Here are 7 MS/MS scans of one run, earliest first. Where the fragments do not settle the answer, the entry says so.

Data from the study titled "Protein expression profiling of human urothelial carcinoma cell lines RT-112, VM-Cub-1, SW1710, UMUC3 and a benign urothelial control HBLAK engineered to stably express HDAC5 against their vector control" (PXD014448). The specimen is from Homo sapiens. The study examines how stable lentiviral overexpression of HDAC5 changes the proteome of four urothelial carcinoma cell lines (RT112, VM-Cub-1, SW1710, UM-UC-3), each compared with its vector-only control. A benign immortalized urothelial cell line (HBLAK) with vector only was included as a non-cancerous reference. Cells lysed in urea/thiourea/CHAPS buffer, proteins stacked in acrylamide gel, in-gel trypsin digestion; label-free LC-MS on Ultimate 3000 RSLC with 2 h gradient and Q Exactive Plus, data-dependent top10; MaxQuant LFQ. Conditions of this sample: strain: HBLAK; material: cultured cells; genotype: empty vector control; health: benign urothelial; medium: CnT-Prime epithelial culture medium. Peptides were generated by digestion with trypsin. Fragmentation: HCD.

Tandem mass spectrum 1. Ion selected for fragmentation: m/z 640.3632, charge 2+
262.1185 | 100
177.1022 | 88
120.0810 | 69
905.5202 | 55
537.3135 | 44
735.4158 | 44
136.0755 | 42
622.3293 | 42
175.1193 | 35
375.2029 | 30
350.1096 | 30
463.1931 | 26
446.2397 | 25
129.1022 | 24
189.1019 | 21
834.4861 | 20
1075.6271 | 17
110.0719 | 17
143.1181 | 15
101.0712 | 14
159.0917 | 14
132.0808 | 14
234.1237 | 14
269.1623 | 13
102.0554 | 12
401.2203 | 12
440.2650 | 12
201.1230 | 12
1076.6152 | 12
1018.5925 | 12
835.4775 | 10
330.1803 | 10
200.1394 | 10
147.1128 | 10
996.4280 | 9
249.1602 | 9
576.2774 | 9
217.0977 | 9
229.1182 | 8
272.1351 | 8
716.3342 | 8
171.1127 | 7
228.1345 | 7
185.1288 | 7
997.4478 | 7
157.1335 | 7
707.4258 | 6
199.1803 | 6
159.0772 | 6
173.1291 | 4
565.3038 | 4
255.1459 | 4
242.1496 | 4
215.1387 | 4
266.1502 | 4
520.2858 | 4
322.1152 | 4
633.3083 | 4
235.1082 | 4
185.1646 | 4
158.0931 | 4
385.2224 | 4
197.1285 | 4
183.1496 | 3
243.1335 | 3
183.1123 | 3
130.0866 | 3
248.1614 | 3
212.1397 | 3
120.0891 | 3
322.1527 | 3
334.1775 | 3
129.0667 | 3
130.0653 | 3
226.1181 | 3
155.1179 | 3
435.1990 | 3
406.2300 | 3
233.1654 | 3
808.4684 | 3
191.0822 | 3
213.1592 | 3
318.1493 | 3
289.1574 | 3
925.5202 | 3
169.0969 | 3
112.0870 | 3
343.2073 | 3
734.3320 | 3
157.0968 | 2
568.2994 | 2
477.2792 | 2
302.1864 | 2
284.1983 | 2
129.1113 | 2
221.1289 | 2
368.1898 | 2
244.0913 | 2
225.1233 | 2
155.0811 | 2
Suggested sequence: [Carbamidomethyl]-FGIAVLGYLNR, probability 90%
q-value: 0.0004; Protein match: Integrin alpha-2 (ITGA2, P17301)
Fragment ions: y1 at 175.1193; y2 at 289.1574; y4 at 565.3038; y5 at 622.3293; y6 at 735.4158; y7 at 834.4861; y8 at 905.5202; y9 at 1018.5925; y10 at 1075.6271; b2 at 262.1185; b3 at 375.2029; b4 at 446.2397; y1-17 at 158.0931; y2-17 at 272.1351; y3-17 at 385.2224; a1 at 177.1022; a2 at 234.1237; int(GI-28) at 143.1181; int(IA-28) at 157.1335; int(GI) at 171.1127; int(IA) at 185.1288; int(VL-28) at 185.1646; int(LN-28) at 200.1394; int(VL) at 213.1592; int(LN) at 228.1345; int(GIA) at 242.1496; int(IAV) at 284.1983; int(LGY) at 334.1775; imm R-17 at 112.0870; imm F at 120.0810; imm Y at 136.0755

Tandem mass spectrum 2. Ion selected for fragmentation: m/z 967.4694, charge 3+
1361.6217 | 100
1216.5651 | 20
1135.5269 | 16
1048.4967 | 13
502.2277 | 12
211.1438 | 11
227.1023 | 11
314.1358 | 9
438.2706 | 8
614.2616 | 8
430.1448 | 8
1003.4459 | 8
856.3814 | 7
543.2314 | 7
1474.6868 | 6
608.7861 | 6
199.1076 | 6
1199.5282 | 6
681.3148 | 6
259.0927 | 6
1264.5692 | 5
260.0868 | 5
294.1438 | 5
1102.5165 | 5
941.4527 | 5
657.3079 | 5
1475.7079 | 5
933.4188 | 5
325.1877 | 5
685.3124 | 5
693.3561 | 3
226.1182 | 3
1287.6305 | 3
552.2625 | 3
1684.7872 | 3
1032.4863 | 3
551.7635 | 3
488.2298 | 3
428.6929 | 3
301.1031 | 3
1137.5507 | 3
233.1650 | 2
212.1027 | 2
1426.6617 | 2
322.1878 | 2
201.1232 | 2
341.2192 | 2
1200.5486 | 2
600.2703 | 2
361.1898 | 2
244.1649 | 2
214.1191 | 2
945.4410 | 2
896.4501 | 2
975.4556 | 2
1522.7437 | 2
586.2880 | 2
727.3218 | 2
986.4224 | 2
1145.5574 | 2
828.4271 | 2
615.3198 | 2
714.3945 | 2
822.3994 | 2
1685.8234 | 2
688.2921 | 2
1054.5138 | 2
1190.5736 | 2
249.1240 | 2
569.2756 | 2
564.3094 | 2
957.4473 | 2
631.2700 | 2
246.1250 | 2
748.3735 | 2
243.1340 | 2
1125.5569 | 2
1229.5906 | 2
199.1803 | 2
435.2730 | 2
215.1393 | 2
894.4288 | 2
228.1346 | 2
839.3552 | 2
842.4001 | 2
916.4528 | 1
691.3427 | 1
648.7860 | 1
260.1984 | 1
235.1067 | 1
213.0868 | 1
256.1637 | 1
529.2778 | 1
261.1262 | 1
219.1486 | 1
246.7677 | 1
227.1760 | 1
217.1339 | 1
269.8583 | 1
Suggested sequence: [Carbamidomethyl]-DSENKGPAFVNPLIPESPEEEELFR, probability 65%; else other, probability 35%
Fragment ions: y2 at 322.1878; y3 at 435.2730; y4 at 564.3094; y5 at 693.3561; y6 at 822.3994; y8 at 1048.4967; y9 at 1135.5269; y10 at 1264.5692; y11 at 1361.6217; y11^2 at 681.3148; b2 at 260.0868; b5 at 631.2700; b6 at 688.2921; b8 at 856.3814; b8^2 at 428.6929; b9 at 1003.4459; b9^2 at 502.2277; b10 at 1102.5165; b10^2 at 551.7635; b11 at 1216.5651; b11^2 at 608.7861; b12^2 at 657.3079; b8-17 at 839.3552; b9-17 at 986.4224; b11-17 at 1199.5282; b11-17^2 at 600.2703; b14-17 at 1522.7437; a9 at 975.4556; int(PE-28) at 199.1076; int(LI-28) at 199.1803; int(PL) at 211.1438; int(NP) at 212.1027; int(VN) at 214.1191; int(EL-28) at 215.1393; int(GPA) at 226.1182; int(PE) at 227.1023; int(LI) at 227.1760; int(EL) at 243.1340; int(EE) at 259.0927; int(PES) at 314.1358; int(NPL) at 325.1877; int(FVN) at 361.1898; int(NPLI) at 438.2706; int(PAFVN) at 529.2778; b10^2 M+1 at 552.2625

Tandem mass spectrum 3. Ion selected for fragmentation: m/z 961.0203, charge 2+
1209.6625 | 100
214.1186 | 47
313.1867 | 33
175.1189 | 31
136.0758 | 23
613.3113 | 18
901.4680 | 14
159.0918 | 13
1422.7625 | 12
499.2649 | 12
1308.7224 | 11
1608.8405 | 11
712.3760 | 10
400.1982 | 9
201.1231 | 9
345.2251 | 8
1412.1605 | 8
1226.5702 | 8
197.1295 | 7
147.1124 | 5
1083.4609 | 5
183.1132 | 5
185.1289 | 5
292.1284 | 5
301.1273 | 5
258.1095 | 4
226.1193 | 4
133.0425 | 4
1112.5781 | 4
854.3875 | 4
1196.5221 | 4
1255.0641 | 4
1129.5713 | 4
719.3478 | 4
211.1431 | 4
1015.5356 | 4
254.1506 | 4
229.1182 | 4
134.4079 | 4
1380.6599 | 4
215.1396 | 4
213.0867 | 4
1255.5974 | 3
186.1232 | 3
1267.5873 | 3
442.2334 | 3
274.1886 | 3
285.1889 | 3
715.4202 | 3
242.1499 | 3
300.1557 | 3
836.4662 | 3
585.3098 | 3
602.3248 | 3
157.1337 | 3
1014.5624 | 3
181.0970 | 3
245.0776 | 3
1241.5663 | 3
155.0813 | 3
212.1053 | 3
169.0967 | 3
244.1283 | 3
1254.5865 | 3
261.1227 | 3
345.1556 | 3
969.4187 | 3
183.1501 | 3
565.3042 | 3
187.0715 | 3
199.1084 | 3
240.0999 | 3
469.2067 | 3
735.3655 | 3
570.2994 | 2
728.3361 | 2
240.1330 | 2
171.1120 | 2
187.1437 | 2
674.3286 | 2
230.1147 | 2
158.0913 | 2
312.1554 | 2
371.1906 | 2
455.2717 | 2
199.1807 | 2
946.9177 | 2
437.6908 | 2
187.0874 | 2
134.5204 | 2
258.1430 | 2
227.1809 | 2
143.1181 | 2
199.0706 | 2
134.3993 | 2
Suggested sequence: [Carbamidomethyl]-VGVWNVPYISQAYVIR, probability 40%; else other, probability 60%
Fragment ions: y1 at 175.1189; y7 at 836.4662; y10 at 1209.6625; y11 at 1308.7224; y12 at 1422.7625; y13 at 1608.8405; b2 at 214.1186; b3 at 313.1867; b4 at 499.2649; b5 at 613.3113; b6 at 712.3760; y1-17 at 158.0913; a2 at 186.1232; a3 at 285.1889; a5 at 585.3098; int(IS-18) at 183.1132; int(VP) at 197.1295; int(IS) at 201.1231; int(PY) at 261.1227; int(WN) at 301.1273; int(VWN) at 400.1982; imm Y at 136.0758; imm W at 159.0918

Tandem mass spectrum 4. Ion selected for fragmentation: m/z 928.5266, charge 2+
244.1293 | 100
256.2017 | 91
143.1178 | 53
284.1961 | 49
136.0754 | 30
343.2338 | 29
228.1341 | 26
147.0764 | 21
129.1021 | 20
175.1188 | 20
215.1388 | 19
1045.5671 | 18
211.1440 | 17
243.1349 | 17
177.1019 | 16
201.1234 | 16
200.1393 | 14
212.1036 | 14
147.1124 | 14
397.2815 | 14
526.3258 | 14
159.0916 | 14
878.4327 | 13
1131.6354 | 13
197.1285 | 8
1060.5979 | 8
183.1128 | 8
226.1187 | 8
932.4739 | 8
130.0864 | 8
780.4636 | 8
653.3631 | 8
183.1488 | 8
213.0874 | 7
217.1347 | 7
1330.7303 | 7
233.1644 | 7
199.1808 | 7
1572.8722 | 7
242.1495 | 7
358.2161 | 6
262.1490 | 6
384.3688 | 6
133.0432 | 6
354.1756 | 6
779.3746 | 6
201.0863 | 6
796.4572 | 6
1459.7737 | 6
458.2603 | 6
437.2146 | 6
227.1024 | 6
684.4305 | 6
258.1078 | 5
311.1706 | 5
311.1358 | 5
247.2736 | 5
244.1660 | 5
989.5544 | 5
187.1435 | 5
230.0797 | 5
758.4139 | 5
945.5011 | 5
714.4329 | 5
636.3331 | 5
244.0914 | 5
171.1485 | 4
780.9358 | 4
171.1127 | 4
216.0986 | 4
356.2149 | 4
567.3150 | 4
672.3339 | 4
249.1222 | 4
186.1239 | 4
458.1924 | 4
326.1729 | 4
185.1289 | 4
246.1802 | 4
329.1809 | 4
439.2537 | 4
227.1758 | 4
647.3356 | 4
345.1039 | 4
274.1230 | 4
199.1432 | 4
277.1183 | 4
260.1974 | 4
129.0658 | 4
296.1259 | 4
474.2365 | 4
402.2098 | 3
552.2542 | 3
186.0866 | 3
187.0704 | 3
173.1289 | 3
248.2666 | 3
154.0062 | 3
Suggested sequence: [Carbamidomethyl]-LLLEAQAATGFLLDPVK, probability 90%
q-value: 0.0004; Protein match: Plectin (PLEC, Q15149)
Fragment ions: y1 at 147.1124; y2 at 246.1802; y3 at 343.2338; y4 at 458.2603; y6 at 684.4305; y9 at 989.5544; y10 at 1060.5979; y11 at 1131.6354; y13 at 1330.7303; y14 at 1459.7737; y15 at 1572.8722; b1 at 171.1127; b2 at 284.1961; b3 at 397.2815; b4 at 526.3258; b7 at 796.4572; y1-18 at 129.1021; y1-17 at 130.0864; a1 at 143.1178; a2 at 256.2017; int(AAT-18) at 226.1187; int(AAT) at 244.1293; int(LDP) at 326.1729; int(LLE) at 356.2149; int(LLDP) at 439.2537

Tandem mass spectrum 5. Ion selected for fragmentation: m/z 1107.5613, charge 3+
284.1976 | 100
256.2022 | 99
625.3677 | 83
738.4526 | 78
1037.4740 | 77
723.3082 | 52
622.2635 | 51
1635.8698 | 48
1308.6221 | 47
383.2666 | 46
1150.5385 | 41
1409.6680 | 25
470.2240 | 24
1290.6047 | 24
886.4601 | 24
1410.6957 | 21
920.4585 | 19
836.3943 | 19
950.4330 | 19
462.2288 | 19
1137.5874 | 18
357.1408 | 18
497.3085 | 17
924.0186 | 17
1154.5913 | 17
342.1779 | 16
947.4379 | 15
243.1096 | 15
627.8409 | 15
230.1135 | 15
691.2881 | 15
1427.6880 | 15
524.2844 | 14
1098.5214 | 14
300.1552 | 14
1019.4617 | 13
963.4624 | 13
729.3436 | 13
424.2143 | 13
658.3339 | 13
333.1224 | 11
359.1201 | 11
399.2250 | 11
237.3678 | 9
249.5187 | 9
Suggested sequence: [Carbamidomethyl]-ILVNQLSVDDVNVLTC[Carbamidomethyl]ATGTLSNLTC[Carbamidomethyl]NNSK, probability 75%; else other, probability 25%
Fragment ions: y4 at 462.2288; y5 at 622.2635; y6 at 723.3082; y7 at 836.3943; y8 at 950.4330; y9 at 1037.4740; y12 at 1308.6221; y13 at 1409.6680; b2 at 284.1976; b3 at 383.2666; b4 at 497.3085; b5 at 625.3677; b6 at 738.4526; y9-18 at 1019.4617; y12-18 at 1290.6047; b10-17 at 1137.5874; a2 at 256.2022; int(ATG) at 230.1135; int(NQ) at 243.1096; int(TC[Carbamidomethyl]A) at 333.1224; int(VNQ) at 342.1779

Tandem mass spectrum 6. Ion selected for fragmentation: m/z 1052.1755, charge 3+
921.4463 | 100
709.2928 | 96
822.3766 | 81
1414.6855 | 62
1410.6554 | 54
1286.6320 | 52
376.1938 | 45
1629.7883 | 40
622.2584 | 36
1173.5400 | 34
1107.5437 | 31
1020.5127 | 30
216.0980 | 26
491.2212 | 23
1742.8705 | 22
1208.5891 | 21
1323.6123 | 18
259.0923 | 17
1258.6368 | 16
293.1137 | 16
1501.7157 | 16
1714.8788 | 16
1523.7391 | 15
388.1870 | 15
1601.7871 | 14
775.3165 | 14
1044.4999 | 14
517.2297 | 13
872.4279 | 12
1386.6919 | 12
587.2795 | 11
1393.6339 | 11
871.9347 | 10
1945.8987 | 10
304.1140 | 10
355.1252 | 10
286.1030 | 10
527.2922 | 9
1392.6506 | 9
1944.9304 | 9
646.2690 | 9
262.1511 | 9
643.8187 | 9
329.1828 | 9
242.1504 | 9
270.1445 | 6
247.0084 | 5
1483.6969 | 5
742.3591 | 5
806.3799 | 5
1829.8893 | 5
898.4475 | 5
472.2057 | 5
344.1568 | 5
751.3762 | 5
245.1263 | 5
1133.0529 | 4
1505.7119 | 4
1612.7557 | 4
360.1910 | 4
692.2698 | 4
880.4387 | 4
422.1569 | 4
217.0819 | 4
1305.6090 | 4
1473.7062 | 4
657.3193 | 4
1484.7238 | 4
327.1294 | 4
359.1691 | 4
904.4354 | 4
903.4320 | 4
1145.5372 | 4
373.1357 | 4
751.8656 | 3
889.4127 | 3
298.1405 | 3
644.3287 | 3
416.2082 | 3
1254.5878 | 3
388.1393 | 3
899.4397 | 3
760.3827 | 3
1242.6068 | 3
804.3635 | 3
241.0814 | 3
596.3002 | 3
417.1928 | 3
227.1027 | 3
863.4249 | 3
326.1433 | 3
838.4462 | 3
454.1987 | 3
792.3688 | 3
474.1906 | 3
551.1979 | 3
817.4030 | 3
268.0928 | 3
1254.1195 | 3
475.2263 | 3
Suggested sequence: no peptide assigned

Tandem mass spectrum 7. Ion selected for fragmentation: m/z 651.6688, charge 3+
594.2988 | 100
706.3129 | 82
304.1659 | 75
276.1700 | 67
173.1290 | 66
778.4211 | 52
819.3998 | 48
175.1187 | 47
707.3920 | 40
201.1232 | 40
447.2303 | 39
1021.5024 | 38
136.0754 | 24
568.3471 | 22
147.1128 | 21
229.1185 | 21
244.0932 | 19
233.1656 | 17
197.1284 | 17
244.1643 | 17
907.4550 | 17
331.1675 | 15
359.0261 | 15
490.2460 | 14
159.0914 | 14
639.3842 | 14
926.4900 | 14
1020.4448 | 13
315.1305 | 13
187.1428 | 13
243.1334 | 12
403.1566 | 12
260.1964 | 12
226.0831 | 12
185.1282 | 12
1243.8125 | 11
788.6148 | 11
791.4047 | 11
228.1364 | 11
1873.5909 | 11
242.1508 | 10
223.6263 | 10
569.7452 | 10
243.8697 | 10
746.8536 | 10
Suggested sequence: [Carbamidomethyl]-VFWTDIINEAIFSANR, probability 70%; else other, probability 30%
Fragment ions: y1 at 175.1187; y4 at 447.2303; y5 at 594.2988; y6 at 707.3920; y7 at 778.4211; y8 at 907.4550; y9 at 1021.5024; b2 at 304.1659; b3 at 490.2460; b5 at 706.3129; b6 at 819.3998; a2 at 276.1700; a6 at 791.4047; int(AI) at 185.1282; int(DI-28) at 201.1232; int(NE-18) at 226.0831; int(DI) at 229.1185; int(NE) at 244.0932; int(NEA) at 315.1305; imm W at 159.0914